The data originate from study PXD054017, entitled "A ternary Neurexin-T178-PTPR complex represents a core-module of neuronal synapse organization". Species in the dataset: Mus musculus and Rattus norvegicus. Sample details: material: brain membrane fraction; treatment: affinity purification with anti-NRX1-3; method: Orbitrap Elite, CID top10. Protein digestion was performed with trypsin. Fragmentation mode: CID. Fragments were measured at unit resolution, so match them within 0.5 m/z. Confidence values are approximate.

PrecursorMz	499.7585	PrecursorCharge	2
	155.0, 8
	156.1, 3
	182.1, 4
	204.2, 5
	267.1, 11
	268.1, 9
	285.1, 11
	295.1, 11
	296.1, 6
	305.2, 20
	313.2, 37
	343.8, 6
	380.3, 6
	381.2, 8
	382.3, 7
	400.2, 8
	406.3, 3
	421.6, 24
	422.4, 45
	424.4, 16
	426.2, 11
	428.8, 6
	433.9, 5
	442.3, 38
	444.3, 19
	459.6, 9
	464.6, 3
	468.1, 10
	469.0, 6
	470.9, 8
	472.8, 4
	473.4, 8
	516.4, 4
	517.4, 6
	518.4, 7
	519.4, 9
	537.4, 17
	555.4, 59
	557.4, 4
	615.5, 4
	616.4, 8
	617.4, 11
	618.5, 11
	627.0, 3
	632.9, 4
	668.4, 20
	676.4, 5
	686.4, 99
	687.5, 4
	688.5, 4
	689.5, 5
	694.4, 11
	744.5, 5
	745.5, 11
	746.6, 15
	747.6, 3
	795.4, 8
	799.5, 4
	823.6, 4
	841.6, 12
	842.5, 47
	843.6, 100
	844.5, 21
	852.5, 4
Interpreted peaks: [(686.4, "y6"), (555.4, "y5"), (442.3, "y4"), (313.2, "b3"), (668.4, "y6-H2O"), (305.2, "y3"), (444.3, "b4"), (537.4, "y5-H2O"), (694.4, "b6"), (285.1, "a3"), (295.1, "b3-H2O"), (426.2, "b4-H2O"), (400.2, "y7^2+"), (795.4, "b7"), (343.8, "y6^2+"), (428.8, "y8^2+"), (204.2, "y2"), (676.4, "b6-H2O"), (799.5, "y7"), (687.5, "y6 M+1"), (182.1, "b2-H2O"), (852.5, "b8"), (557.4, "b5")]
Candidate: (fo)-NGLMLHTGK
Confidence: 85%
Competing matches: -
Molecular formula: C42H71N13O13S
Calculated mass: 997.5015 Da
Mass error: +0.9 ppm